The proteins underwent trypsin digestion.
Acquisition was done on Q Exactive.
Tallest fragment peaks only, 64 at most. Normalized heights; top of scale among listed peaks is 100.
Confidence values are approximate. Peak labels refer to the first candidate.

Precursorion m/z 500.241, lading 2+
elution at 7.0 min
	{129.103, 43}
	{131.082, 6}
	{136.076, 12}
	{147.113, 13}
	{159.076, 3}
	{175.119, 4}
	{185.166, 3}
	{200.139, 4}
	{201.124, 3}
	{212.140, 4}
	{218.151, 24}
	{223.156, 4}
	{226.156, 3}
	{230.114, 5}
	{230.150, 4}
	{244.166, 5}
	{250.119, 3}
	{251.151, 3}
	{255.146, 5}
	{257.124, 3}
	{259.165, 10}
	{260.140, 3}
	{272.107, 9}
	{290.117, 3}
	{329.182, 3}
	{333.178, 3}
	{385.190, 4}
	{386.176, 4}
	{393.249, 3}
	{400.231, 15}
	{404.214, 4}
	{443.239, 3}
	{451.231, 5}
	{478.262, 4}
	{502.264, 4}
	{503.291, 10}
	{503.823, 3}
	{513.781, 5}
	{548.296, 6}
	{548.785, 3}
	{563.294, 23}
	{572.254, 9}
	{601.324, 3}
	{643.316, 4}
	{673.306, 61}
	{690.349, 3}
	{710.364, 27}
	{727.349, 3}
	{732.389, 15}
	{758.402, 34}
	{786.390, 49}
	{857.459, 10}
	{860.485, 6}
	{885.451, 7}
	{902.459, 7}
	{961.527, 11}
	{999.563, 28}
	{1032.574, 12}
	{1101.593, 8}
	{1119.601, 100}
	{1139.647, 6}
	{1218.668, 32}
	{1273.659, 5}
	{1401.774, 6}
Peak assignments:
| m/z | ion |
|---|---|
| 710.36 | y6 |
| 563.29 | y5 |
| 400.23 | y4 |
| 136.08 | Imm-Y |
| 272.11 | b3-H2O |
| 255.15 | y2-NH3 |
| 175.12 | y1 |
| 290.12 | b3 |
Shortlist: {"CSVFYGAPR": "fairly confident, 90%"}
Chemical formula: C45H66N12O12S
Calculated monoisotopic mass: 998.4644 Da
Explained intensity: 13%
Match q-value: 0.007
Residues the ladder does not order: C1-V3, G6-P8